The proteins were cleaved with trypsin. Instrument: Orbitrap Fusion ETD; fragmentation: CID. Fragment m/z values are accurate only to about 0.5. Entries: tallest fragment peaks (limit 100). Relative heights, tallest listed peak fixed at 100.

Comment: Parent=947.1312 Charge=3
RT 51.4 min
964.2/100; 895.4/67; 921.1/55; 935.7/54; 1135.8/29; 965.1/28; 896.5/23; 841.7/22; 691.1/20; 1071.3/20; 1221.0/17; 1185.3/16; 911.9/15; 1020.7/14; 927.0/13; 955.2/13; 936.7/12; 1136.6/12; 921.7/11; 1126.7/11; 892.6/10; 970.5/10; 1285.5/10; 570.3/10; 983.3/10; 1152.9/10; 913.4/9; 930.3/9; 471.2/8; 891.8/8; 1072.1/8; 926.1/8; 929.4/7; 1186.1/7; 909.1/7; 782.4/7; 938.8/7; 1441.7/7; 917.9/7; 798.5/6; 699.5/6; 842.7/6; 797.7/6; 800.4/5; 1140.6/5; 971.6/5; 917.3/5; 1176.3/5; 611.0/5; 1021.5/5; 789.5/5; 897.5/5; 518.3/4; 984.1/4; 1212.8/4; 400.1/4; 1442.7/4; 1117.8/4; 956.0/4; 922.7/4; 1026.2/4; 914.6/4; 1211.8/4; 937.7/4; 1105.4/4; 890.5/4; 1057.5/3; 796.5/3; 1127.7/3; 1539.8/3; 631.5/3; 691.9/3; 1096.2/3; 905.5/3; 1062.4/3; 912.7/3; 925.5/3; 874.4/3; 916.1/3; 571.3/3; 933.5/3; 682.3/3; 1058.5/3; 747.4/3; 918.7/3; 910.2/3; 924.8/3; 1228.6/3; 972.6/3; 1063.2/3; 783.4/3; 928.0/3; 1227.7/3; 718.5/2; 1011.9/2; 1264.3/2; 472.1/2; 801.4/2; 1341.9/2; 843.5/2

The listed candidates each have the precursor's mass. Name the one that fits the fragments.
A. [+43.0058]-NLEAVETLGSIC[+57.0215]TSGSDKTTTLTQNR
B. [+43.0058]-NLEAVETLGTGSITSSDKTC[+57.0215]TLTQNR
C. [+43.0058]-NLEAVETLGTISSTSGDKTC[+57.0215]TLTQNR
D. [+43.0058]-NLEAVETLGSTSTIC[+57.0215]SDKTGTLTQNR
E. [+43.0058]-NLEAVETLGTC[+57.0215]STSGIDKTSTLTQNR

Answer: D
Series b and y, matched ions: 24 for A, 21 for B, 22 for C, 30 for D and 20 for E.

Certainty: 0.90
Peaks accounted for: y4 518.3; y5 631.5; y8 890.5; y12++ 691.1; y13++ 747.4; y15++ 841.7; y16++ 891.8; y17++ 935.7; y18++ 964.2; y19++ 1020.7; y20++ 1071.3; y21++ 1135.8; y22++ 1185.3; y23++ 1221.0; y24++ 1285.5; y25++ 1341.9; b3 400.1; b4 471.2; b5 570.3; b6 699.5; b7 800.4; b8 913.4; b9 970.5; b10 1057.5; y18-H2O++ 955.2; y21-H2O++ 1126.7; b7-H2O 782.4; b12-NH3 1228.6; b22-H2O++ 1152.9; b4 iso1 472.1; b5 iso1 571.3; b8 iso1 914.6; b9 iso1 971.6; b10 iso1 1058.5